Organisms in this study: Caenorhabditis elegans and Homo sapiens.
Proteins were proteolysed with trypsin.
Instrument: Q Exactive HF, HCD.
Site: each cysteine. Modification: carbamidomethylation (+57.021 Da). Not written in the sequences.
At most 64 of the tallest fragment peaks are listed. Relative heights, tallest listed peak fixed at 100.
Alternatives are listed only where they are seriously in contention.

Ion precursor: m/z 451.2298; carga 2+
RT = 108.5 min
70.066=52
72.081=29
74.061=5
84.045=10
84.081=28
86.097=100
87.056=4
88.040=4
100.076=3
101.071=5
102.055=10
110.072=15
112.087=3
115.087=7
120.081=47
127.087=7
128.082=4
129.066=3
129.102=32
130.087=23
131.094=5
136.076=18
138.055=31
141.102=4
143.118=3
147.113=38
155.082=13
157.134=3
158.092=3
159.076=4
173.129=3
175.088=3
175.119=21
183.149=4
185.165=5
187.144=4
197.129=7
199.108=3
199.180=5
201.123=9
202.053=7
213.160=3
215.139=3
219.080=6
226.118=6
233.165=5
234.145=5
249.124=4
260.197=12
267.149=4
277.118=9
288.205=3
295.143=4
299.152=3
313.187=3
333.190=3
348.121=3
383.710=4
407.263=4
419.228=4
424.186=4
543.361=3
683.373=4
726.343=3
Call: AM(+15.99)EFFIK, probability 98%
Elemental formula: C43H64N8O11S | Monoisotopic mass: 900.4415 Da | Precursor mass error: +3.9 ppm | Bond coverage: 5 of 6 | Taxon: Caenorhabditis elegans | Residues whose order the peaks leave open: A1-M2
Annotation: y1 = 147.11; y2 = 260.20; y3 = 407.26; y5 = 683.37; b2 = 219.08; b3 = 348.12; y1-18 = 129.10; y1-17 = 130.09; y5-18(2+) = 333.19; b2-64 = 155.08; parent-64(2+) = 419.23; internal EFF = 424.19; imm E-18 = 84.05; imm K-17 = 84.08; imm L/I = 86.10; imm E = 102.06; imm F = 120.08